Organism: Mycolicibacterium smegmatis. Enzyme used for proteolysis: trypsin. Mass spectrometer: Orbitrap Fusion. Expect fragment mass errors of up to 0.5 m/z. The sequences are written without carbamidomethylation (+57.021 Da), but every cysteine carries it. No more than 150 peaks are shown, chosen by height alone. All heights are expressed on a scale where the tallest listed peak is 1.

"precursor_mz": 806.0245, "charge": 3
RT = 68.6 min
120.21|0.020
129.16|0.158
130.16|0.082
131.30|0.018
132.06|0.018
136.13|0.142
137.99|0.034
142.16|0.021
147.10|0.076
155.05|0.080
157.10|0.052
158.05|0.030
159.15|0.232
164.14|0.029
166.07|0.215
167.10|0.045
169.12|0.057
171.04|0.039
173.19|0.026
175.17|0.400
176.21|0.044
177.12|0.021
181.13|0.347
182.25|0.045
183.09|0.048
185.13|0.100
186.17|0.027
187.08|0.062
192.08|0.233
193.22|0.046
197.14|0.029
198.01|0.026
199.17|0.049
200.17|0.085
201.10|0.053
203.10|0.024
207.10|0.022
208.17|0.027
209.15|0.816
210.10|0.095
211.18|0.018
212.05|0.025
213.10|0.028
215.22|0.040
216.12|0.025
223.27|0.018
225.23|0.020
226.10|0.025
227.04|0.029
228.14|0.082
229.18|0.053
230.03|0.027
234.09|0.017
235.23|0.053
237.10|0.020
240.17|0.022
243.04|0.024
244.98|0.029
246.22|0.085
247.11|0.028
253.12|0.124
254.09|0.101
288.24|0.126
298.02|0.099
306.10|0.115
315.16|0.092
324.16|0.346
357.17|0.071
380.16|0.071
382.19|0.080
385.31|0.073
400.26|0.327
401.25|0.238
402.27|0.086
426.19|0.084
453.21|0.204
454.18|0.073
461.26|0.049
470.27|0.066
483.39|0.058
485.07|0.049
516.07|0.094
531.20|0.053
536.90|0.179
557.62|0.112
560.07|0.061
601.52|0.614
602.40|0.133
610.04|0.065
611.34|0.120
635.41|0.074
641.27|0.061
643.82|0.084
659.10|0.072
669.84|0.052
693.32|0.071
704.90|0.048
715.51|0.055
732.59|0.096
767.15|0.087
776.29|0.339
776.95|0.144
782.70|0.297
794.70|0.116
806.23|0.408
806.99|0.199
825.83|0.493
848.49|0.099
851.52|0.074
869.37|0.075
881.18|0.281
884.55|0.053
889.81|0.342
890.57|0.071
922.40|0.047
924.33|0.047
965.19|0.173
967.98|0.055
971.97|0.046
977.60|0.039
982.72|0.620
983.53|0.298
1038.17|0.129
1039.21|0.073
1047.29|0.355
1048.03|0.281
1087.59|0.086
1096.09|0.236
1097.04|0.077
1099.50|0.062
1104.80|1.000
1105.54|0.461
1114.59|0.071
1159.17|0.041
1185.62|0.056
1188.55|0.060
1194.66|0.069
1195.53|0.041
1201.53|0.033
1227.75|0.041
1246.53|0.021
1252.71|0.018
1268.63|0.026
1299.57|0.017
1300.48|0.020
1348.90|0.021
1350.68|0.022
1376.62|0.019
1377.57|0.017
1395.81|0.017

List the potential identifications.
AHDEWQVSFDEWAEREPER - 99%

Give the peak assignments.
y17^2 at 1104.80, b2 at 209.15, y15^2 at 982.72, y9^2 at 601.52, y13^2 at 825.83, y1 at 175.17, y16^2 at 1047.29, a2 at 181.13, b3 at 324.16, y14^2 at 889.81, y12^2 at 776.29, y18^3 at 782.70, b17-18^2 at 1048.03, y3 at 401.25, imm(W) at 159.15, b4 at 453.21, y8^2 at 536.90, y16-18^2 at 1038.17, a5 at 611.34, b3-18 at 306.10, b7-18 at 848.49, y11^2 at 732.59, y3 M+1 at 402.27, b4 M+1 at 454.18, y1-18 at 157.10, y9 at 1201.53, imm(F) at 120.21

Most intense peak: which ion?
Identity of m/z 1104.80: y17^2 - the last 17 residues (DEWQVSFDEWAEREPER), charge 2+.

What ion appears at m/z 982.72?
The peak at m/z 982.72 belongs to y15^2, i.e. the last 15 residues (WQVSFDEWAEREPER), charge 2+.